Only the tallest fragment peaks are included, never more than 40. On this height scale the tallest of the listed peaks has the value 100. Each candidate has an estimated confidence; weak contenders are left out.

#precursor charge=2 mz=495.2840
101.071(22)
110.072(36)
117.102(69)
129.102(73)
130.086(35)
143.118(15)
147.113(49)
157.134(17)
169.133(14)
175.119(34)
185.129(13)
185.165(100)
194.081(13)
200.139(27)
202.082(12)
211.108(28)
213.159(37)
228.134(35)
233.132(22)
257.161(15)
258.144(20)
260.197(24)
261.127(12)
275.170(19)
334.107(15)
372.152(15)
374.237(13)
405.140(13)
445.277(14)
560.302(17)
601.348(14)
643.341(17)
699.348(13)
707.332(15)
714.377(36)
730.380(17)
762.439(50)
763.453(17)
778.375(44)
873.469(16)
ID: VQSNSTLLK
P(correct): 90%
Calculated monoisotopic mass: 988.5553 Da; Explained intensity: 35%; Bond coverage: 3 of 8; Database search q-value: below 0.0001; Protein match: ABC transporter, substrate-binding protein, family 7 (L490_2798, A0ABR4RKG5); Location: 59-67; Precursor neutral mass: 988.553 Da; Order not shown by the fragments: V1-Q2, S3-L7
Annotation: 101.07 -> imm Q, 129.10 -> y1-H2O+, 130.09 -> y1-NH3+, 147.11 -> y1+, 200.14 -> a2+, 211.11 -> b2-NH3+, 228.13 -> b2+, 260.20 -> y2+, 730.38 -> b7+, 762.44 -> y7+, 873.47 -> y8-NH3+

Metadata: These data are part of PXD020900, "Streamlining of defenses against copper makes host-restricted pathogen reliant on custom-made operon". Species of origin: Bordetella bronchiseptica. Recorded for this sample: material: cells; medium: Stainer-Scholte medium. The digestion used trypsin. These spectra were measured on Q Exactive.